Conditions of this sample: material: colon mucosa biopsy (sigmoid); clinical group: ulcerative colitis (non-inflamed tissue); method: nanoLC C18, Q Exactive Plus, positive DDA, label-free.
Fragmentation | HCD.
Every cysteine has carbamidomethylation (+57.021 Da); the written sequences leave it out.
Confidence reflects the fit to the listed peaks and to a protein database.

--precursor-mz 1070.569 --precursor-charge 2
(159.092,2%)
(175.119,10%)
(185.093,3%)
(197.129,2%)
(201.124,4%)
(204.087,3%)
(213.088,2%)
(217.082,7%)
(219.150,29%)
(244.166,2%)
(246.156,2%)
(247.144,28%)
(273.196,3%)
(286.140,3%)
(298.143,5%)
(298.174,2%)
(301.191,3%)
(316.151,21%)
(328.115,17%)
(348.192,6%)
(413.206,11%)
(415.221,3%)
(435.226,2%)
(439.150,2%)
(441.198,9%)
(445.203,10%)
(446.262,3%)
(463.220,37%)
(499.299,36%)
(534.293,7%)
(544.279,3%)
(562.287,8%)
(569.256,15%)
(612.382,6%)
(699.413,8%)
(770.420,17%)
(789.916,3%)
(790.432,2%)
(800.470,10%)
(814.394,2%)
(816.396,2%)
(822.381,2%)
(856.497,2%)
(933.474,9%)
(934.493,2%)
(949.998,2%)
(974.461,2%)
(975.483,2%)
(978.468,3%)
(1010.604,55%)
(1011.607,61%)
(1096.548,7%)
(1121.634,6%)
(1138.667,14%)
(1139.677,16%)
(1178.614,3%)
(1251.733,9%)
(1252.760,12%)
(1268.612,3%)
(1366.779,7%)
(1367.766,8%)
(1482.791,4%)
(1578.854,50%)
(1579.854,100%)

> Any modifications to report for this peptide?
No, none.

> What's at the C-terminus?
Arginine, written R.

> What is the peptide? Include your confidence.
FVTDVPDDIQPITSLPGVAR
Estimated probability: 99%
Other possibilities: none in contention

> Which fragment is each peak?
175.119 (y1 +R), 246.156 (y2 +A), 499.299 (y5 +PGV), 612.382 (y6 +L), 699.413 (y7 +S), 800.470 (y8 +T), 1010.604 (y10 +PI), 1138.667 (y11 +Q), 1251.733 (y12 +I), 1366.779 (y13 +D), 1578.854 (y15 +PD), 247.144 (b2 +FV), 348.192 (b3 +T), 463.220 (b4 +D), 562.287 (b5 +V), 1121.634 (y11-NH3), 445.203 (b4-H2O), 544.279 (b5-H2O), 219.150 (a2), 435.226 (a4), 534.293 (a5), 185.093 (int. PD-CO), 197.129 (int. VP), 201.124 (int. VT), 213.088 (int. PD), 217.082 (int. TD), 298.143 (int. VTD-H2O), 298.174 (int. SLP), 316.151 (int. VTD), 328.115 (int. PDD), 413.206 (int. TDVP), 415.221 (int. VTDV), 441.198 (int. PDDI), 569.256 (int. PDDIQ), 1011.607 (y10 13C), 1139.677 (y11 13C)

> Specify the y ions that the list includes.
y1, y2, y5, y6, y7, y8, y10, y11, y12, y13 and y15.

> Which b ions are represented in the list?
b2, b3, b4 and b5.

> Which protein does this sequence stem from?
Delta-aminolevulinic acid dehydratase (ALAD, P13716), residues 36 to 55.